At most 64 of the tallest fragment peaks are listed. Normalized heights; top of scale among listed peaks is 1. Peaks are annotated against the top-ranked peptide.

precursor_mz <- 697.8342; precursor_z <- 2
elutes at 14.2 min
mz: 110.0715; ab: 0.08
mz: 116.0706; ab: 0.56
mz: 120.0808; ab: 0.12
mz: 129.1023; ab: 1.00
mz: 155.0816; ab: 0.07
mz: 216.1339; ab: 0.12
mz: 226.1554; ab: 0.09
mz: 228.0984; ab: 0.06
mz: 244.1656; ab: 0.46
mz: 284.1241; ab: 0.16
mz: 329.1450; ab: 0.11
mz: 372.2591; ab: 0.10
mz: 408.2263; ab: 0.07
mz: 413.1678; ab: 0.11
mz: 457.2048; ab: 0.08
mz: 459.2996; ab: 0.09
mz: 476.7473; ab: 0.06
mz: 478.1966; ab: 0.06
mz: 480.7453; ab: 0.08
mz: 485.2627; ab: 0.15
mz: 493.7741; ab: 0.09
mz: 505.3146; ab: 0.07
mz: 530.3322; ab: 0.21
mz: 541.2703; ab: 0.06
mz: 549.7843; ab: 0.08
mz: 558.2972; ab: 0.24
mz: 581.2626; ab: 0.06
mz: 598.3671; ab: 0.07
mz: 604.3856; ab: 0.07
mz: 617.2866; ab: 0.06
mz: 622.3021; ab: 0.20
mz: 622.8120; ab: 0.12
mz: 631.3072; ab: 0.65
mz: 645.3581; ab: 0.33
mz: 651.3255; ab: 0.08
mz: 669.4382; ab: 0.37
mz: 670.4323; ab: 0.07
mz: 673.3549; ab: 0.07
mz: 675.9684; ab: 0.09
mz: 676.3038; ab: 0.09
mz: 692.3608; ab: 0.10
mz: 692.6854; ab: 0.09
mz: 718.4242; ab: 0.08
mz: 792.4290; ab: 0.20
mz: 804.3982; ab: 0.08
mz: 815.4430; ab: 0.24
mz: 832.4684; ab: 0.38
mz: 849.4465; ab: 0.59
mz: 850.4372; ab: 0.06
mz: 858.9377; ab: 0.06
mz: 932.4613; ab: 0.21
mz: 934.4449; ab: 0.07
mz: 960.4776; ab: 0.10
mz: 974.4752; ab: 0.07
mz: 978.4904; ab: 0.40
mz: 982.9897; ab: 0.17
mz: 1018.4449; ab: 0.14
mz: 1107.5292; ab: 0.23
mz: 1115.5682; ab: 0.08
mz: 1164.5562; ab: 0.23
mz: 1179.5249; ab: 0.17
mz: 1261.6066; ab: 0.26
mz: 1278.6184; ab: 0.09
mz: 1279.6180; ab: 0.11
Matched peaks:
129.10: y1-H2O
849.45: y7
978.49: y8
645.36: y5
792.43: y6
120.08: Imm-F
960.48: y8-H2O
480.75: y8-H2O++
Top candidate: NGGSTEGFNRDLK
Confidence: probable, 90%
Chemical formula: C57H91N19O22
Theoretical neutral mass: 1393.6586 Da
Precursor error: -3.4 ppm
Share of listed intensity explained: 26%
Bond coverage: 4 of 12
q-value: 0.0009
Protein match: Beta-galactosidase (Amuc_1686, B2UM60)
Protein positions: 278-290
Further peaks fit a co-eluting peptide: KTFKVNNPGEEGFDASKPK (3+), giving y2 244.17, y3 372.26, b4 505.31, y5 530.33, b5 604.39, b6 718.42, b7 832.47, y10 1107.53, y11 1164.56, y12 1261.61

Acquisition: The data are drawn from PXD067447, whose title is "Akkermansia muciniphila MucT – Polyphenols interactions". The sample originates from Akkermansia muciniphila ATCC BAA-835. Digested with trypsin. MS2 spectra: HCD, acquired on Orbitrap Exploris 480.